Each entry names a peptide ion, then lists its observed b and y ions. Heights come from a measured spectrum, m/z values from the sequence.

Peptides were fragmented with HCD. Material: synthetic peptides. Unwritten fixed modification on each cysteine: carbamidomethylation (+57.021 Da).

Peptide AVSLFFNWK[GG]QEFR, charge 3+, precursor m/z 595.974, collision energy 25
171.113 / 27% "b2" | 175.119 / 5% "y1" | 258.145 / 6% "b3"
322.187 / 6% "y2" | 504.257 / 4% "y6^2" | 518.297 / 4% "b5"
579.289 / 17% "y4" | 634.812 / 19% "y8^2" | 708.346 / 41% "y9^2"
764.888 / 14% "y10^2" | 808.404 / 100% "y11^2" | 821.426 / 10% "y5"
1007.506 / 9% "y6" | 1121.549 / 10% "y7" | 1268.617 / 4% "y8"

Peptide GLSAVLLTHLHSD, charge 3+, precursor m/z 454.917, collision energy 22
134.045 / 1% "y1" | 171.113 / 21% "b2" | 221.077 / 3% "y2"
258.145 / 11% "b3" | 358.136 / 2% "y3" | 411.709 / 4% "y7^2"
468.251 / 12% "y8^2" | 471.220 / 2% "y4" | 517.785 / 19% "y9^2"
553.304 / 14% "y10^2" | 596.820 / 100% "y11^2" | 608.279 / 4% "y5"
709.326 / 8% "y6" | 822.410 / 5% "y7" | 935.495 / 7% "y8"

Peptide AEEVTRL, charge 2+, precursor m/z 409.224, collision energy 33
132.102 / 10% "y1" | 201.087 / 36% "b2" | 244.663 / 2% "y4^2"
288.203 / 10% "y2" | 330.130 / 4% "b3" | 389.251 / 32% "y3"
488.319 / 45% "y4" | 617.362 / 100% "y5" | 686.347 / 1% "b6"
746.404 / 11% "y6"

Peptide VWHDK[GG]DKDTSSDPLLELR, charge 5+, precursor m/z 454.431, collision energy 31
175.119 / 23% "y1" | 265.668 / 5% "y4^2" | 286.155 / 8% "b2"
288.203 / 47% "y2" | 370.737 / 2% "y6^2" | 417.246 / 67% "y3"
423.214 / 8% "b3" | 442.874 / 3% "b10^3" | 510.227 / 7% "b12^3"
530.330 / 100% "y4" | 538.241 / 4% "b4" | 569.767 / 4% "b8^2"
620.291 / 5% "b9^2" | 643.414 / 3% "y5" | 663.807 / 9% "b10^2"
707.323 / 14% "b11^2" | 764.837 / 80% "b12^2" | 813.363 / 4% "b13^2"
869.905 / 2% "b14^2" | 895.406 / 2% "b6"